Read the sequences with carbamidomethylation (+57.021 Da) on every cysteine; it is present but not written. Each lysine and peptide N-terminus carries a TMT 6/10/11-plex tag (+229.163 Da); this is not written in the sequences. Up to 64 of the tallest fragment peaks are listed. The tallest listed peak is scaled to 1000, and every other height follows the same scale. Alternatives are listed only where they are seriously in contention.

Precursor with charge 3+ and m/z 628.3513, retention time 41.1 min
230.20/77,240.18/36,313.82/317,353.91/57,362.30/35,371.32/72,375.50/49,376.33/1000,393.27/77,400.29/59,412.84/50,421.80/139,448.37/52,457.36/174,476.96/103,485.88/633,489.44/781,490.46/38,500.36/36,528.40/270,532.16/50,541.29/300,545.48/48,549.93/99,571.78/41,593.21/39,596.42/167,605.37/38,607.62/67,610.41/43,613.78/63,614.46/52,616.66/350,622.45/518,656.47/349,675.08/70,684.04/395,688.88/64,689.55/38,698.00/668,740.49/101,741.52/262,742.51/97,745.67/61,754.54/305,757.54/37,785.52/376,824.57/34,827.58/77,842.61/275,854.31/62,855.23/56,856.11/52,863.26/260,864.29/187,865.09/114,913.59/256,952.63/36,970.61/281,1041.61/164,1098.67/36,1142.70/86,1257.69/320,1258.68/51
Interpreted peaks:
313.82: y(3)++
371.32: y(4)++
376.33: y(1)
400.29: b(2)
421.80: y(5)++
457.36: b(3) or b(7)++
476.96: b(8)-H2O++ or y(7)-H2O++
485.88: y(7)++ or b(8)++
489.44: y(2)
490.46: y(2) isotope
500.36: a(4)
528.40: b(4)
549.93: y(8)++
571.78: b(10)++
605.37: y(9)-H2O++
614.46: y(9)++
622.45: precursor-H2O+++
656.47: b(5)
688.88: b(12)-H2O++
698.00: b(12)++
741.52: y(4)
754.54: b(13)++
757.54: a(6)
785.52: b(6)
824.57: y(5)-H2O
842.61: y(5)
913.59: y(6) or b(7)
970.61: y(7) or b(8)
1041.61: b(9)
1098.67: y(8)
1142.70: b(10)
1257.69: b(11)
1258.68: b(11) isotope
Peptide matches:
- GLGAQEQGATDHIK - 99%
Modifications: only the fixed ones
Chemical formula: C75[13C]8H137N21[15N]2O26
Theoretical neutral mass: 1882.0314 Da
Intensity explained: 71%
Source protein: PIN2/TERF1-interacting telomerase inhibitor 1 (PINX1, Q96BK5)
Location: 44-57
Observed mass: 1882.032 Da
Stretches of unproven order: G1-L2, G3-A4, Q7-A9

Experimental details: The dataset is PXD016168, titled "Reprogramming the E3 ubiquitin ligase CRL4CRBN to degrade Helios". The sample was sourced from Homo sapiens. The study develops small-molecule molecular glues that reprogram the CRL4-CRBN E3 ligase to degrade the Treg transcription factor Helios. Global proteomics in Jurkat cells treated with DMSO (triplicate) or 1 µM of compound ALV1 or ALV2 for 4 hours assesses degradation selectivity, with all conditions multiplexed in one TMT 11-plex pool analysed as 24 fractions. The sample: run type: fraction series; strain: Jurkat; material: cells; health: T-cell acute lymphoblastic leukemia cell line; time: 4 hours; tmt channels: vehicle (DMSO) x3, ALV1 1 µM, ALV2 1 µM; fraction: 19. Digestion enzyme: trypsin. These are CID spectra acquired on Orbitrap Fusion Lumos. Fragment m/z values are accurate only to about 0.5.